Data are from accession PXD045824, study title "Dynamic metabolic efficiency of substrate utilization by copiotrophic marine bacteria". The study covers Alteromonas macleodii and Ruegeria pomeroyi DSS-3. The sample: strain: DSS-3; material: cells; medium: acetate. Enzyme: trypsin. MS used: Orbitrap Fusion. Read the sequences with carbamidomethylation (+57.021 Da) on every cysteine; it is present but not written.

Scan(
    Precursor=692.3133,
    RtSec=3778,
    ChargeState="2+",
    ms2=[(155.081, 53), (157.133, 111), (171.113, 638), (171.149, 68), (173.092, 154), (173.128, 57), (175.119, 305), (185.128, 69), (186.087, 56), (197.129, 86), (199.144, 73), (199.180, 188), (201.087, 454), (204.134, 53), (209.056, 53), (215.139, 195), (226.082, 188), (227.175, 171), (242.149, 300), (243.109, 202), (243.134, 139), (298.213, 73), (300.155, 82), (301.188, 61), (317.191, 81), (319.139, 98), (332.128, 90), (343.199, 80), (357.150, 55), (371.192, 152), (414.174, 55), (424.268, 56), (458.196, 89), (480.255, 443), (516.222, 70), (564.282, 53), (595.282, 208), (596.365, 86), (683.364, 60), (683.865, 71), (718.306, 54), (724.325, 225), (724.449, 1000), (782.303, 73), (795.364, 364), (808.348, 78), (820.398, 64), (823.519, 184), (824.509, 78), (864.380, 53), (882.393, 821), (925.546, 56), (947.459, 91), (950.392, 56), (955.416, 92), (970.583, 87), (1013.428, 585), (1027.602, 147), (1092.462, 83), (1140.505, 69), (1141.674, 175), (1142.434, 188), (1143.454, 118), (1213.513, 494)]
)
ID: AVAEMSAEDYAAR
Reliability: 0.99
Other possibilities: nothing close
Molecular formula: C57H90N16O22S
Theoretical neutral mass: 1382.6136 Da
Precursor error: -1.1 ppm
Share of listed intensity explained: 51%
Cleavages seen: 10 of 12
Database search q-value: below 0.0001
Species: Ruegeria pomeroyi
Neutral mass: 1382.612 Da
Order not shown by the fragments: A1-V2
Matched peaks: y8 882.393; b2 171.113; y9 1013.428; y11 1213.513; int(AE) 201.087; y4 480.255; y7 795.364; y1 175.119; b3 242.149; y6 724.325; y5 595.282; int(AE-28) 173.092; b4 371.192; int(AEM) 332.128; int(VAE) 300.155; y3 317.191; a4 343.199; y8-18 864.380
Apparently also in the isolation window: NQNGFVPGIRPGK, charge 2, m/z 692.38; its peaks: y2 204.134; b2 243.109; y3 301.188; b3 357.150; b4 414.174; y7 724.449; y8 823.519; y9 970.583; y10 1027.602